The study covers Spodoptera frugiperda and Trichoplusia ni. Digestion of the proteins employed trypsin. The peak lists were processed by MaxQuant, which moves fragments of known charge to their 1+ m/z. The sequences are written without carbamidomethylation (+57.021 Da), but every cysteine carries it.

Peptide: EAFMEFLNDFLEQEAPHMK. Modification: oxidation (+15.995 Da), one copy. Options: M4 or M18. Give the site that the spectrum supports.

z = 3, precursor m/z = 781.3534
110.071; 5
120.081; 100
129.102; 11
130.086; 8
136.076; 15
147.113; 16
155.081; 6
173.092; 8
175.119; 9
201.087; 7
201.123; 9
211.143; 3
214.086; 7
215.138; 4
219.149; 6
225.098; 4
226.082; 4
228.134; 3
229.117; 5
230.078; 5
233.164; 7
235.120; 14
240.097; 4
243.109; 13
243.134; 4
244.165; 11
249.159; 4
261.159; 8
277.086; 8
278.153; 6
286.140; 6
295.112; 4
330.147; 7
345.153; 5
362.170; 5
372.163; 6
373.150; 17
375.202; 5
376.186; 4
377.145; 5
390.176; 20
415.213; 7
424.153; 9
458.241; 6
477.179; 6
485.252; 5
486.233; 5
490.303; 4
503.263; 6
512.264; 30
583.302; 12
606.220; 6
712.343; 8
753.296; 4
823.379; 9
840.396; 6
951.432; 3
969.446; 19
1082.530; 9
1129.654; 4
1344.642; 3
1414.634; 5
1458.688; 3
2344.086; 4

Modification site M4, peptide EAFM(+15.99)EFLNDFLEQEAPHMK. The evidence from y4+ at 512.264, y5+ at 583.302 and y8+ at 969.446 fits M4 and not M18.

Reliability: 99%
Explained peaks:
| m/z | ion |
|---|---|
| 147.113 | y1+ |
| 278.153 | y2+ |
| 415.213 | y3+ |
| 512.264 | y4+ |
| 583.302 | y5+ |
| 712.343 | y6+ |
| 840.396 | y7+ |
| 969.446 | y8+ |
| 1082.530 | y9+ |
| 201.087 | b2+ |
| 129.102 | y1-H2O+ |
| 130.086 | y1-NH3+ |
| 823.379 | y7-NH3+ |
| 951.432 | y8-H2O+ |
| 330.147 | b3-H2O+ |
| 477.179 | b4-H2O+ |
| 606.220 | b5-H2O+ |
| 753.296 | b6-H2O+ |
| 173.092 | a2+ |
| 215.138 | internal LE-CO |
| 228.134 | internal LN |
| 230.078 | internal ND |
| 233.164 | internal FL-CO |
| 235.120 | internal PH |
| 243.134 | internal LE |
| 261.159 | internal FL |
| 277.086 | internal M(+15.99)E |
| 295.112 | internal FM(+15.99) |
| 375.202 | internal FLN |
| 376.186 | internal DFL |
| 377.145 | internal NDF |
| 424.153 | internal FM(+15.99)E |
| 110.071 | imm(H) |
| 120.081 | imm(F) |